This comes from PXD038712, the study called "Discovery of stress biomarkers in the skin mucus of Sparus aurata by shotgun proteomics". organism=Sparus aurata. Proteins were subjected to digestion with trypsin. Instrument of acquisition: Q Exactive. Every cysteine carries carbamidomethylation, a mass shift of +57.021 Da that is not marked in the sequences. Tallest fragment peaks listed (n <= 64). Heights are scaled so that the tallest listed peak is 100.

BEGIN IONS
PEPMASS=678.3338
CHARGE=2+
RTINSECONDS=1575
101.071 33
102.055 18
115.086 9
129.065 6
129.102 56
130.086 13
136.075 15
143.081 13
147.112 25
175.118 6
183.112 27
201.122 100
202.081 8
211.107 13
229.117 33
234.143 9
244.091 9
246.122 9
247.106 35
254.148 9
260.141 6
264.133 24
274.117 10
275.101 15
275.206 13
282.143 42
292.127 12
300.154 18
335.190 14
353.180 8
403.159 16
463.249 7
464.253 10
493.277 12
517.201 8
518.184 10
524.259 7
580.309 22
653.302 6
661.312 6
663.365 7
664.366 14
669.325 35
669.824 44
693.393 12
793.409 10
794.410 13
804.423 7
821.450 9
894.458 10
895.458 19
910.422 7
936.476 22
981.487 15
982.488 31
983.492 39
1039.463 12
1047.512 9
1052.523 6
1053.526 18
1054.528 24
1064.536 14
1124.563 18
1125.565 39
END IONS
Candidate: QYQDQLSSMKK
Certainty: very strong
Runners-up: n/a
Mods: none
Error: -1.5 ppm
Explained intensity: 42%
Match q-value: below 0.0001
Source protein: POF1B helix-loop-helix domain-containing protein (pof1b, A0A671VND1)
Order not shown by the fragments: Q1-Y2, S8-M9
Matched peaks: a1 = 101.071, y1-H2O = 129.102, y1-NH3 = 130.086, imm. Y = 136.075, y1 = 147.112, a2 = 264.133, b2-H2O = 274.117, b2-NH3 = 275.101, y2 = 275.206, y5-NH3 2+ = 282.143, b2 = 292.127, b3-NH3 = 403.159, y4 = 493.277, b4-H2O = 517.201, b4-NH3 = 518.184, y9-NH3 2+ = 524.259, y5 = 580.309, precursor-H2O 2+ = 669.325, precursor-NH3 2+ = 669.824, y6 = 693.393, y7-NH3 = 804.423, y7 = 821.450, y8 = 936.476, y9-NH3 = 1047.512, y9 = 1064.536